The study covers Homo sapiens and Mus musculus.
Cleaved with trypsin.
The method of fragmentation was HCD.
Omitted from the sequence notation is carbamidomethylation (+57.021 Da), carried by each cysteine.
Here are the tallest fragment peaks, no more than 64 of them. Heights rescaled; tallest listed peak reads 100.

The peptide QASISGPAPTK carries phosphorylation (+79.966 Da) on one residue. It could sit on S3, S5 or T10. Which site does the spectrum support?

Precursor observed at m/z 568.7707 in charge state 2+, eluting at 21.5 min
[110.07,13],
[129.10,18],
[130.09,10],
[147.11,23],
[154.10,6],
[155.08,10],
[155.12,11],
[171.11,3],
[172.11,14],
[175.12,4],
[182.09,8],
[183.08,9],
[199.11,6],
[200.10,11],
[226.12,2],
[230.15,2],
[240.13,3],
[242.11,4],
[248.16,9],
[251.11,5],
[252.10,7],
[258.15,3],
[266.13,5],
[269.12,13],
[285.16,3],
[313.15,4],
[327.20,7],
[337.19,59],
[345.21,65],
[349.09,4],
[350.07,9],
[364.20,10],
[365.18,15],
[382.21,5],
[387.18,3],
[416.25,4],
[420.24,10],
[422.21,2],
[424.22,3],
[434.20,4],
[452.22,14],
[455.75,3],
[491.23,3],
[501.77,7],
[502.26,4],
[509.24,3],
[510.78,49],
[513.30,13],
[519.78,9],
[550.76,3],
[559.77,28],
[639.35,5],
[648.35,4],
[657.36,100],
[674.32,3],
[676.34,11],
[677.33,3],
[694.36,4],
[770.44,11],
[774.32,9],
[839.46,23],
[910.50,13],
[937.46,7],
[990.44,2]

The ion evidence from y(7) at 657.36 and y(8) at 770.44 matches a modified S3 and not a modification on S5. There is a fit between y(3) at 345.21, y(5) at 513.30 and y(7) at 657.36 and S3, and none between y(3) at 345.21, y(5) at 513.30 and y(7) at 657.36 and T10. The peptide is QAS[Phospho]ISGPAPTK; the site is S3.

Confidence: 99%
Annotation:
147.11,y(1)
248.16,y(2)
345.21,y(3)
416.25,y(4)
513.30,y(5)
657.36,y(7)
770.44,y(8)
200.10,b(2)
990.44,b(10)
129.10,y(1)-H2O
130.09,y(1)-NH3
230.15,y(2)-H2O
327.20,y(3)-H2O
639.35,y(7)-H2O
839.46,y(9)-H3PO4
420.24,y(9)-H3PO4++
910.50,y(10)-H3PO4
455.75,y(10)-H3PO4++
182.09,b(2)-H2O
183.08,b(2)-NH3
269.12,b(3)-H3PO4
349.09,b(3)-H2O
350.07,b(3)-NH3
382.21,b(4)-H3PO4
694.36,b(8)-H3PO4
774.32,b(8)-H2O
172.11,a(2)
519.78,precursor-H3PO4++
559.77,precursor-H2O++
155.08,internal GP
171.11,internal PT-CO
199.11,internal PT
226.12,internal GPA
240.13,internal ISG-H2O
242.11,internal SGP
258.15,internal ISG
313.15,internal SGPA